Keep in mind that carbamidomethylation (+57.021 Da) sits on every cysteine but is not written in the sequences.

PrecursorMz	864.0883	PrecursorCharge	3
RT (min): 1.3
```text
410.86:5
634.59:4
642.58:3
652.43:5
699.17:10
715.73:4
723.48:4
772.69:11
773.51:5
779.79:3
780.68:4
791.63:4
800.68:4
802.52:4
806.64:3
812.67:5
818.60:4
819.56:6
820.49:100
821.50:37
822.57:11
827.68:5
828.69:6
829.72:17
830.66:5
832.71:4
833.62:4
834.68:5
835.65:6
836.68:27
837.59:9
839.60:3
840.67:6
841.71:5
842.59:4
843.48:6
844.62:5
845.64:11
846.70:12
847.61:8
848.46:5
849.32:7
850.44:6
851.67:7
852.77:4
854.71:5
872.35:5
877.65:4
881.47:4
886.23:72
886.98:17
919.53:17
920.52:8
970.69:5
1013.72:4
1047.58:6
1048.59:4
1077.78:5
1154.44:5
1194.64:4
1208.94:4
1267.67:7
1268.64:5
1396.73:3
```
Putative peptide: IVTSHDDICLIEFQVPASQDFR [0.99]
Mods: only the fixed ones | Elemental formula: C114H176N30O37S | Theoretical neutral mass: 2589.2533 Da | Share of listed intensity explained: 58% | Bond coverage: 9 of 21 | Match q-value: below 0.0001 | Observed mass: 2589.243 Da
Peak annotations: [(652.43, "y5"), (699.17, "b12^2"), (723.48, "y6"), (772.69, "b13^2"), (802.52, "y7-H2O"), (820.49, "y7"), (821.50, "y7 iso1"), (836.68, "b14^2"), (846.70, "y14-H2O^2"), (881.47, "b8"), (886.23, "b15^2"), (919.53, "y8"), (920.52, "y8 iso1"), (1047.58, "y9"), (1048.59, "y9 iso1"), (1077.78, "b19^2"), (1194.64, "y10"), (1267.67, "b11"), (1268.64, "b11 iso1"), (1396.73, "b12")]

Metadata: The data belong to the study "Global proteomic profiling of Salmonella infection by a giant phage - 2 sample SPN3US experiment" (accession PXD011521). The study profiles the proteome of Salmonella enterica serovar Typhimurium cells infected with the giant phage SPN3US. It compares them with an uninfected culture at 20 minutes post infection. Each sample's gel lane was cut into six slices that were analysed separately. Proteolytic enzyme: trypsin. Measured on LTQ Orbitrap Velos. MS2 resolution: low (0.5 m/z tolerance).